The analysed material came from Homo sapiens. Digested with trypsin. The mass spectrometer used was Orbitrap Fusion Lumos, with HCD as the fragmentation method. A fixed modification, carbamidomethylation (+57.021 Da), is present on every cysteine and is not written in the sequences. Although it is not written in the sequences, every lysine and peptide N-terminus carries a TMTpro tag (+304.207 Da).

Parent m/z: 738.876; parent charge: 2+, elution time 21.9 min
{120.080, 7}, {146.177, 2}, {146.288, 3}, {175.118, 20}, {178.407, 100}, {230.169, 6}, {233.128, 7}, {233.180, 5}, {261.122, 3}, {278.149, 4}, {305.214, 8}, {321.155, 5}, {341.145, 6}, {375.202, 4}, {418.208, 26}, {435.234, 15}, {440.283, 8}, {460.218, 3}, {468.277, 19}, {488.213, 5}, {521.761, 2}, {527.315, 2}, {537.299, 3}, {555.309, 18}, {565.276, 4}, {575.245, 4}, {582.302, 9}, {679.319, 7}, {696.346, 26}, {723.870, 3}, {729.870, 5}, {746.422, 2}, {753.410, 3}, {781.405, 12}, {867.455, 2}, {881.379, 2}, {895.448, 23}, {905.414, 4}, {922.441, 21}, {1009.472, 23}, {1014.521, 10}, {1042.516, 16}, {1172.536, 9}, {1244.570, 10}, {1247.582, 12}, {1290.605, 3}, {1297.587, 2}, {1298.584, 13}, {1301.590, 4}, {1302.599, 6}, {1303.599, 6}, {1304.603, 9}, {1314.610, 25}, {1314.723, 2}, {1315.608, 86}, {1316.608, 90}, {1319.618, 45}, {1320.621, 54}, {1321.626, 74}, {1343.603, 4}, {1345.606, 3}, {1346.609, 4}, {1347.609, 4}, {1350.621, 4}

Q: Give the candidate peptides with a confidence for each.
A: YSPENFPYR, firm, 99%

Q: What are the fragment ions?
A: 120.080: imm. F, 175.118: y1, 305.214: cleaved tag, 321.155: y2-NH3, 341.145: internal PEN, 418.208: y3-NH3, 435.234: y3, 440.283: a1, 468.277: b1, 488.213: internal PENF, 527.315: a2, 537.299: b2-H2O, 555.309: b2, 565.276: y4-NH3, 582.302: y4, 679.319: y5-NH3, 696.346: y5, 729.870: parent-H2O(2+), 753.410: a4, 781.405: b4, 867.455: a5, 895.448: b5, 905.414: y7-NH3, 922.441: y7, 1009.472: y8, 1014.521: a6, 1042.516: b6

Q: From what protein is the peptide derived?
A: Tubulin-specific chaperone cofactor E-like protein (TBCEL, Q5QJ74), residues 17 to 25.

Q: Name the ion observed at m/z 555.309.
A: The annotation at m/z 555.309 is b2, which stands for the first 2 residues (YS), charge 1+.

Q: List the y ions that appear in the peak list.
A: y1, y3, y4, y5, y7 and y8.

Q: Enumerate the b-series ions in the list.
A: b1, b2, b4, b5 and b6.